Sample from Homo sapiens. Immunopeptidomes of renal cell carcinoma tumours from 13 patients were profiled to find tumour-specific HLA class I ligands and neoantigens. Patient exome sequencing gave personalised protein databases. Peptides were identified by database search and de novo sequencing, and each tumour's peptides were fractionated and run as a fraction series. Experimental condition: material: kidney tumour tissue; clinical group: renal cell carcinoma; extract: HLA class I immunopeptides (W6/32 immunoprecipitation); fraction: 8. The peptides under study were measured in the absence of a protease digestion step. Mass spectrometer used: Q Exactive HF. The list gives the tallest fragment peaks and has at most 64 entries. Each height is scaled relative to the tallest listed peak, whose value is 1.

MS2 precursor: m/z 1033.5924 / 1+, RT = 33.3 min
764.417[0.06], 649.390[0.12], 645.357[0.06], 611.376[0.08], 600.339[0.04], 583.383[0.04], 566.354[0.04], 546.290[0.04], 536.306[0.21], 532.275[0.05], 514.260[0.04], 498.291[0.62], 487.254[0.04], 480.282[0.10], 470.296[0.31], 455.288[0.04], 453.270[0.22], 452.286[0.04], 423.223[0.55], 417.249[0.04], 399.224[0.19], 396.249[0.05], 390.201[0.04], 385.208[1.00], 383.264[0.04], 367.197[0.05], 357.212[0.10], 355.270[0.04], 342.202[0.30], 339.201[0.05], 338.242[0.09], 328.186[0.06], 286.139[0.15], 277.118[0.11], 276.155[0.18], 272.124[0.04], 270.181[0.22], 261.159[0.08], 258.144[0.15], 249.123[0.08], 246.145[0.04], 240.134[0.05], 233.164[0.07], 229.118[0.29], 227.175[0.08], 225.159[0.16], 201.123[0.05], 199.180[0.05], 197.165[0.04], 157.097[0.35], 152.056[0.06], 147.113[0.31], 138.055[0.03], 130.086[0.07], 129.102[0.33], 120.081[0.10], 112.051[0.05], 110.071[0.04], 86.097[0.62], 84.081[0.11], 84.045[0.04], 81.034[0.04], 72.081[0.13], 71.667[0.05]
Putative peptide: GVIDLIFEK, probability 99%
Calculated monoisotopic mass: 1032.5855 Da | Precursor error: -0.4 ppm | Explained intensity: 79% | Bonds covered: 7 of 8 | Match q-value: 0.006 | Protein's organism: Homo sapiens | Observed mass: 1032.585 Da
Ion assignments: {"385.208": "b4", "498.291": "b5", "86.097": "L/I immonium", "423.223": "y3", "157.097": "b2", "129.102": "a2", "470.296": "a5", "147.113": "y1", "342.202": "int(IDL)", "229.118": "int(ID)", "270.181": "b3", "536.306": "y4", "276.155": "y2", "258.144": "y2-H2O", "72.081": "V immonium", "649.390": "y5", "277.118": "int(FE)", "84.081": "K-NH3 immonium", "357.212": "a4", "120.081": "F immonium", "480.282": "b5-H2O", "227.175": "int(LI)", "611.376": "b6", "261.159": "int(IF)", "249.123": "int(FE-CO)", "233.164": "int(IF-CO)", "764.417": "y6", "328.186": "int(VID)", "367.197": "b4-H2O", "199.180": "int(LI-CO)", "201.123": "int(ID-CO)", "390.201": "int(IFE)", "583.383": "a6", "455.288": "int(IDLI)", "84.045": "E-H2O immonium"}